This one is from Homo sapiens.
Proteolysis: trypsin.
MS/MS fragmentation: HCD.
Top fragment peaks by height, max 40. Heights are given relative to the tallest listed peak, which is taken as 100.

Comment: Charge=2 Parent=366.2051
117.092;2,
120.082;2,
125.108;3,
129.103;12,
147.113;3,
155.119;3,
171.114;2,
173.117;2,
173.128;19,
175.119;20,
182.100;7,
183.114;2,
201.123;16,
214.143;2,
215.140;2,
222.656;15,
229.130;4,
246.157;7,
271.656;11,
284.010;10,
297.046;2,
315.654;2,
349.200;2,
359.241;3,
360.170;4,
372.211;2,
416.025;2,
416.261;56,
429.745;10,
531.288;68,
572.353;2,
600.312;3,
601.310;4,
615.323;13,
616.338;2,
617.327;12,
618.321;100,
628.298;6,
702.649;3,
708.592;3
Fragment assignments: [(175.119, "y1 +R"), (246.157, "y2 +A"), (359.241, "y3 +L"), (416.261, "y4 +G"), (531.288, "y5 +N(deam)"), (618.321, "y6 +S"), (201.123, "b2 +LS"), (229.130, "y2-NH3"), (600.312, "y6-H2O"), (183.114, "b2-H2O"), (173.128, "a2"), (171.114, "internal GL")]
ID: LSN(deam)GLAR
Est. probability: 0.99
Modified residues: deamidation on N3; Chemical formula: C30H54N10O11; Calculated mass: 730.3974 Da; Share of listed intensity explained: 67%; Cleavages seen: 6 of 6; Species: Homo sapiens; Order taken from the database: none